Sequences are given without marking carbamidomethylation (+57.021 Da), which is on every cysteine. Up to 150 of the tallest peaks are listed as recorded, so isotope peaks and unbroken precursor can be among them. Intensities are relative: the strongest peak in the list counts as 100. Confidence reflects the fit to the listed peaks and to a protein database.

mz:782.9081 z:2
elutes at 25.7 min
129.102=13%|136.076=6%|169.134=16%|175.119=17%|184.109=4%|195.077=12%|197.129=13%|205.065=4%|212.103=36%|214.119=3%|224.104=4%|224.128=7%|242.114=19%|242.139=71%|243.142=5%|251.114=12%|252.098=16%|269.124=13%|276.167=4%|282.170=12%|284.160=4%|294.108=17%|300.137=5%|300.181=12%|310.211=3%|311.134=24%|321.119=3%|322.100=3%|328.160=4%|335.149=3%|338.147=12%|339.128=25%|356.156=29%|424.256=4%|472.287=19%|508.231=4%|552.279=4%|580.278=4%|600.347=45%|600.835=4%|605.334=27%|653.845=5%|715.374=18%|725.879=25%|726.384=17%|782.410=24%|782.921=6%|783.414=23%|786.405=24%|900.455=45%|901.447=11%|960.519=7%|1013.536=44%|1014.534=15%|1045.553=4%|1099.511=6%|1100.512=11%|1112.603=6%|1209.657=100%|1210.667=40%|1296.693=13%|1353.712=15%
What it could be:
#1 NPGSPVLNADGAPVTR (confident, 99%)
Modified residues: none | Monoisotopic mass: 1563.8005 Da | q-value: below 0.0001 | From protein: TonB-dependent receptor (MXAN_6911, Q1CX48) | Position in protein: 225-240 | Precursor neutral mass: 1563.802 Da | Order not fixed by the main ion series: G11-A12, P13-V14
Ions assigned: 169.134 [internal PV-CO], 175.119 [y1], 184.109 [a2], 195.077 [b2-NH3], 197.129 [internal PV], 212.103 [b2], 224.104 [internal PGS-H2O], 242.114 [internal PGS], 251.114 [b3-H2O], 252.098 [b3-NH3], 269.124 [b3], 276.167 [y2], 284.160 [internal SPV], 310.211 [internal PVL], 328.160 [a4], 338.147 [b4-H2O], 339.128 [b4-NH3], 356.156 [b4], 424.256 [internal PVLN], 472.287 [y4], 552.279 [b6], 600.347 [y6], 605.334 [y12(2+)], 715.374 [y7], 725.879 [y15(2+)], 726.384 [y15(2+) M+1], 786.405 [y8], 900.455 [y9], 1013.536 [y10], 1014.534 [y10 M+1], 1112.603 [y11], 1209.657 [y12], 1210.667 [y12 M+1], 1296.693 [y13], 1353.712 [y14]

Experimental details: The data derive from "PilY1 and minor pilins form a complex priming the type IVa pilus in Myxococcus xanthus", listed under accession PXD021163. Species: Myxococcus xanthus DK 1622. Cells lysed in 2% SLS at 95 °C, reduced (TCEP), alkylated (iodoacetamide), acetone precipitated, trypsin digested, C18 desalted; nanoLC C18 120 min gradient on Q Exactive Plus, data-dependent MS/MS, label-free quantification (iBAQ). Sample conditions: strain: DK1622 derivative. The proteins had been digested by trypsin.